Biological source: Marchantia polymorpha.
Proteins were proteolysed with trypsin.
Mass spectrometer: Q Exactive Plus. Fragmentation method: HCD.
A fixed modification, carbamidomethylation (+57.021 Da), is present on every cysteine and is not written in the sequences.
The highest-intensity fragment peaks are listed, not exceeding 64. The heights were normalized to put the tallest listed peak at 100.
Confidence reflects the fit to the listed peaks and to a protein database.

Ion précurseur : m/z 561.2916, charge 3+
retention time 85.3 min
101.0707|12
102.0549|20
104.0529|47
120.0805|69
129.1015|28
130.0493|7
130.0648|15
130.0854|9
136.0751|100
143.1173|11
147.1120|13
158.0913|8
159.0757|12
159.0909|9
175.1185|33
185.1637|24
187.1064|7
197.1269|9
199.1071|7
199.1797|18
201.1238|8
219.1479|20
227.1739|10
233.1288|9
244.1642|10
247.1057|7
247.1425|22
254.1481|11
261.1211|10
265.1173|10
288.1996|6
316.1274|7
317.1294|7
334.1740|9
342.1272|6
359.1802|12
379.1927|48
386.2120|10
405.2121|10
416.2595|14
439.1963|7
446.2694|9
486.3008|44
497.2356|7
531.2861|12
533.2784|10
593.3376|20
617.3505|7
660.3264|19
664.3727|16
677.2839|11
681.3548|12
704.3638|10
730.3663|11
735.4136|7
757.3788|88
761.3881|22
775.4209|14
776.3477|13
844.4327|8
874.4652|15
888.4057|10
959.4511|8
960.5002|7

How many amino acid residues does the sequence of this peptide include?
Number of residues: 14.

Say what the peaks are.
136.0751 = imm Y, 757.3788 = y(6)+, 379.1927 = y(6)++, 104.0529 = imm M, 175.1185 = y(1)+, 102.0549 = imm E, 660.3264 = y(5)+, 199.1797 = a(2)+, 416.2595 = y(3)+, 531.2861 = y(4)+, 101.0707 = imm Q, 227.1739 = b(2)+, 405.2121 = int. GYLA, 334.1740 = int. LYG, 959.4511 = y(8)+, 158.0913 = y(1)-NH3+, 497.2356 = int. LYGY, 342.1272 = int. PED

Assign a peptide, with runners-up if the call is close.
ILYGYLAMPEDIQR
Probability correct: 0.99